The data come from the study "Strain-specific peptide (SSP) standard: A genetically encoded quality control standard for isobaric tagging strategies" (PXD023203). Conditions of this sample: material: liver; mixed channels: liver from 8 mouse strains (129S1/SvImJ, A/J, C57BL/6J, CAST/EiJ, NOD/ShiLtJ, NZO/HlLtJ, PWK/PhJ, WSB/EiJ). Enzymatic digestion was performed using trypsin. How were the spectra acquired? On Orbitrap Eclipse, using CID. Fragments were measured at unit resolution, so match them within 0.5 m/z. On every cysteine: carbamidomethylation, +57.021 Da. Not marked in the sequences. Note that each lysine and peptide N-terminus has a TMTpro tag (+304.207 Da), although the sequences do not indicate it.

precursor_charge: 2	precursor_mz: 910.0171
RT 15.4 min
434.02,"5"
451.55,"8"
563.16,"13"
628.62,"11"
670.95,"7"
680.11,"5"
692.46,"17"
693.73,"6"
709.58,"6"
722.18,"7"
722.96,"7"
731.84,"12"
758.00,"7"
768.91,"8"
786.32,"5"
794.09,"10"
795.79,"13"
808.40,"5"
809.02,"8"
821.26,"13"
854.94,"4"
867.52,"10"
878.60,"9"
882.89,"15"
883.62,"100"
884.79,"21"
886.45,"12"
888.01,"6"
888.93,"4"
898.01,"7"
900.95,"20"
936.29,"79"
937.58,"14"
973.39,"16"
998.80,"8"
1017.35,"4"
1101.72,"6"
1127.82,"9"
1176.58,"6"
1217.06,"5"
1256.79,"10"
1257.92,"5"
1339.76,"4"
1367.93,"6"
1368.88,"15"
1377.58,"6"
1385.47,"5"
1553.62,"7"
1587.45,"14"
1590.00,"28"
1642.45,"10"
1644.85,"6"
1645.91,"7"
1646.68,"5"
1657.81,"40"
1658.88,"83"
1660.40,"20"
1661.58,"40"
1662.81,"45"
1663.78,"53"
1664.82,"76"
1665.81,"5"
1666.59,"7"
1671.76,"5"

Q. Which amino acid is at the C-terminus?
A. Lysine (K)

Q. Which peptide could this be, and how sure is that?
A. EEEEDKK
Reliability: confident
Lower-ranked matches: none in contention

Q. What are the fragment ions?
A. y1 = 451.55, b2 = 563.16, b3 = 692.46, b4 = 821.26, y2 = 883.62, y2 13C = 884.79, prec-H2O²⁺ = 900.95, b5 = 936.29, y3 = 998.80, y4 = 1127.82, y5 = 1256.79, y5 13C = 1257.92, b6 or y6-NH3 = 1368.88

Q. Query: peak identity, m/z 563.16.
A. m/z 563.16 represents b2, namely the first 2 residues (EE), charge 1+.

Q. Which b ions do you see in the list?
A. b2, b3, b4 and b5.